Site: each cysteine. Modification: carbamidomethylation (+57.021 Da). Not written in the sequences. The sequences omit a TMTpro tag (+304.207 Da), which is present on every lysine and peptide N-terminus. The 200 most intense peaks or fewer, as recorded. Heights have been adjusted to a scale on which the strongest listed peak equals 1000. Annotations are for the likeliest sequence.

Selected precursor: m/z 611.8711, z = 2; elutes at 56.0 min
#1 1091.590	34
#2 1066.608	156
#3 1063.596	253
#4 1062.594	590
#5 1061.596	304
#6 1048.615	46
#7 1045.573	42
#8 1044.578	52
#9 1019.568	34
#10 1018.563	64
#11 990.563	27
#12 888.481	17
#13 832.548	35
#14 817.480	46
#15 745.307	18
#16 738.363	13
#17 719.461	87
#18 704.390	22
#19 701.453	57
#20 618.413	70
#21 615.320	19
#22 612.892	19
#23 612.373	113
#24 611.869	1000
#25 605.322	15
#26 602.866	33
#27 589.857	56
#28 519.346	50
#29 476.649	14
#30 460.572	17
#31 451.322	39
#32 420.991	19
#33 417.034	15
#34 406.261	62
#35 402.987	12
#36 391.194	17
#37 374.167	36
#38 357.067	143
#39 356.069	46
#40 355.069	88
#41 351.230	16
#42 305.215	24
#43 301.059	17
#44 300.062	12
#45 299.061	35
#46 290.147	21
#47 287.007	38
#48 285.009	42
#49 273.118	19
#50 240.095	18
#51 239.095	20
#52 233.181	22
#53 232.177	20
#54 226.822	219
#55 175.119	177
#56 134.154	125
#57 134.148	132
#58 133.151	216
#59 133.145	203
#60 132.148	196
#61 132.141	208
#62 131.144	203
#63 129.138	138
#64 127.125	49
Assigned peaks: y1 = 175.119, y2 = 290.147, y3 = 391.194, y5 = 605.322, y6 = 704.390, y7 = 817.480, b1 = 406.261, b2 = 519.346, b3 = 618.413, b4 = 719.461, b5 = 832.548, b7 = 1048.615, y2-NH3 = 273.118, y3-NH3 = 374.167, b4-H2O = 701.453, precursor-H2O++ = 602.866, precursor++ = 611.869, whole tag = 305.215, reporter ion = 127.125, reporter ion = 129.138, reporter ion = 131.144, reporter ion = 132.141, reporter ion = 132.148, reporter ion = 133.145, reporter ion = 133.151, reporter ion = 134.148, reporter ion = 134.154, precursor++ isotope = 612.373
Best match: TIVTITDR
Assignment confidence: 99%
Lower-ranked matches: none
PTMs: only the fixed ones
Intensity explained: 57%
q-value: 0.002
Precursor neutral mass: 1221.728 Da

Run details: Digestion of the proteins employed trypsin. Acquired on Orbitrap Fusion Lumos.